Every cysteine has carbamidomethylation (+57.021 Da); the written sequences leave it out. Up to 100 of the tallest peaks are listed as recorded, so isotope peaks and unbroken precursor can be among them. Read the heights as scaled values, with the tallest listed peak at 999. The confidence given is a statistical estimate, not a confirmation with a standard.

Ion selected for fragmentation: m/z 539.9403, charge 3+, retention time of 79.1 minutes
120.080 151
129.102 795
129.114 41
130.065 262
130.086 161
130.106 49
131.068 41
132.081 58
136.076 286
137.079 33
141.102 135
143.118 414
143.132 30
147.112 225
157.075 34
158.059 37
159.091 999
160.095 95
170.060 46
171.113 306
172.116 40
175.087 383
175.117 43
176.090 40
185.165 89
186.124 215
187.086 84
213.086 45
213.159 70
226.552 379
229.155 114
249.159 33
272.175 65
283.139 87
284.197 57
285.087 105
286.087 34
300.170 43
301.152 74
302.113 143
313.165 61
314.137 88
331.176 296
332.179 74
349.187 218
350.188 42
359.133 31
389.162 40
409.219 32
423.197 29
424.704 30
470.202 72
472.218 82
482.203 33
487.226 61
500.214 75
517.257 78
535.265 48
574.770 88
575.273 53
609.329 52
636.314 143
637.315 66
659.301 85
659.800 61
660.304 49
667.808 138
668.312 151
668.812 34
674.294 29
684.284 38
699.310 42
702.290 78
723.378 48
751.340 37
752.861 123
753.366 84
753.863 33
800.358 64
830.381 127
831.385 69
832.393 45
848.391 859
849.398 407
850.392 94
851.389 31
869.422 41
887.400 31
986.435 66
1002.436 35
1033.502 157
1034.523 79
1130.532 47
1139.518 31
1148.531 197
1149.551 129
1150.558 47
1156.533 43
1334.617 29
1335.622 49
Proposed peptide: IGLWDGKPDTWW(ox)K
Probability: 0.45
Not ruled out: LGLWDGKPDTWW(ox)K (confidence 0.45)
The I/L forms fit the peaks equally well.
Precursor neutral mass: 1616.799 Da
Ions assigned (top candidate): 147.112 (y_1 +K); 349.187 (y_2 +W(ox)); 535.265 (y_3 +W); 636.314 (y_4 +T); 751.340 (y_5 +D); 848.391 (y_6 +P); 424.704 (y_6++); 1033.502 (y_8 +GK); 517.257 (y_8++); 1148.531 (y_9 +D); 574.770 (y_9++); 1334.617 (y_10 +W); 667.808 (y_10++); 752.861 (y_12++ +GL); 171.113 (b_2 +IG); 284.197 (b_3 +L); 129.102 (y_1-H2O); 130.086 (y_1-NH3); 331.176 (y_2-H2O); 830.381 (y_6-H2O); 1130.532 (y_9-H2O); 659.301 (y_10-NH3++); 143.118 (a_2); 186.124 (int GK); 213.086 (int PD); 272.175 (int LW-CO); 300.170 (int LW); 301.152 (int DGK); 302.113 (int WD); 359.133 (int WDG); 389.162 (int WW(ox)); 472.218 (int GLWD); 487.226 (int WDGK); 500.214 (int PDTW); 702.290 (int PDTWW(ox)); 159.091 (imm(W)); 160.095 (imm(W) 13C); 172.116 (b_2 13C); 332.179 (y_2-H2O 13C); 350.188 (y_2 13C); 575.273 (y_9++ 13C); 637.315 (y_4 13C); 659.800 (y_10-NH3++ 13C); 660.304 (y_10-NH3++ 13C2); 668.312 (y_10++ 13C); 668.812 (y_10++ 13C2); 753.366 (y_12++ 13C); 753.863 (y_12++ 13C2); 831.385 (y_6-H2O 13C); 832.393 (y_6-H2O 13C2); 849.398 (y_6 13C)

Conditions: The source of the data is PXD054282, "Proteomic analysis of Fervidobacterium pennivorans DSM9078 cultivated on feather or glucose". Source organism: Fervidobacterium pennivorans DSM 9078. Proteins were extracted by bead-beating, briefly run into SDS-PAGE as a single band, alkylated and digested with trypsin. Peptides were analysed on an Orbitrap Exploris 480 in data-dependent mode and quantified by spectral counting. Sample details: strain: DSM 9078; genome: CP003260. The digest was prepared with trypsin. Instrument of acquisition: Orbitrap Exploris 480.